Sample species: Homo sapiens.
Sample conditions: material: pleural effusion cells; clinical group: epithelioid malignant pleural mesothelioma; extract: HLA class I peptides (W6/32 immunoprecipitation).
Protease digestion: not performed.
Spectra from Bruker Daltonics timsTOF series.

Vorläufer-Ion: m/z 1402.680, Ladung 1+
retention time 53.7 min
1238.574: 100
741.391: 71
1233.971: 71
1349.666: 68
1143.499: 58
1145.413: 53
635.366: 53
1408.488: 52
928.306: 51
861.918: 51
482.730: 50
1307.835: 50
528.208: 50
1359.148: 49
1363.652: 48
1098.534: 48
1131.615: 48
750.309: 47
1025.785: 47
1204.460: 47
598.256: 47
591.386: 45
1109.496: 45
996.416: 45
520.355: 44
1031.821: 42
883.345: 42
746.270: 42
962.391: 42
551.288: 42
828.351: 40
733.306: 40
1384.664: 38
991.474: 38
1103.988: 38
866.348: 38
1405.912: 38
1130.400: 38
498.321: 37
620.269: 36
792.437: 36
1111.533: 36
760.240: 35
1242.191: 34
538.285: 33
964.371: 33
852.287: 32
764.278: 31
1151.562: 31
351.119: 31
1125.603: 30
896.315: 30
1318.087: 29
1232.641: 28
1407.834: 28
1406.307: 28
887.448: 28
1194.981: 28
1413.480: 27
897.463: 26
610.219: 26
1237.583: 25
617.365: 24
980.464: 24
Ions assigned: 520.355 is y4; 617.365 is y5-18; 635.366 is y5; 750.309 is b6-18; 883.345 is b7; 897.463 is y7; 996.416 is b8; 1109.496 is b9; 1237.583 is b10; 1384.664 is prec-18
Sequence: EYVNDFDLLKF
Posterior probability: 99%
Mods: none
Elemental formula: C67H95N13O20
Calculated monoisotopic mass: 1401.6816 Da
Intensity explained: 15%
Measured neutral mass: 1401.673 Da
Residues the ladder does not order: E1-N4, D5-F6